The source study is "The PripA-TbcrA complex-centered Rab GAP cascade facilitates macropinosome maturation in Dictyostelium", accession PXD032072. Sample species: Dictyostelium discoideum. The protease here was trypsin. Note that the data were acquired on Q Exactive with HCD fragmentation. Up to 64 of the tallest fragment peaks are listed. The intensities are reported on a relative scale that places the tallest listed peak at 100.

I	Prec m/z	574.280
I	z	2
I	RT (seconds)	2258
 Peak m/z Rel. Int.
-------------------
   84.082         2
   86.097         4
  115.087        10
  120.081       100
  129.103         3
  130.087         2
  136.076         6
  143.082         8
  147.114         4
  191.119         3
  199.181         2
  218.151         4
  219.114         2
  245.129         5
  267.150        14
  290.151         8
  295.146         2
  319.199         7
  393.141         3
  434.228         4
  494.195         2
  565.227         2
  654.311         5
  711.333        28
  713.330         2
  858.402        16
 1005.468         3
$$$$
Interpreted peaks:
y1 +K: 147.11
y2 +A: 218.15
y3 +T: 319.20
y4 +D: 434.23
y6 +GY: 654.31
y7 +G: 711.33
y8 +F: 858.40
y9 +F: 1005.47
b2 +AA: 143.08
b3 +F: 290.15
y1-H2O: 129.10
y1-NH3: 130.09
a2: 115.09
AF-CO internal: 191.12
AF internal: 219.11
FF-CO internal: 267.15
FF internal: 295.15
GGYD internal: 393.14
immonium K-NH3: 84.08
immonium F: 120.08
immonium Y: 136.08
Likeliest peptide: AAFFGGYDTAK (0.99)
Formula: C54H74N12O16
Matched intensity: 93%
Bond coverage: 8 of 10
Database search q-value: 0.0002
Species: Dictyostelium discoideum
Precursor neutral mass: 1146.545 Da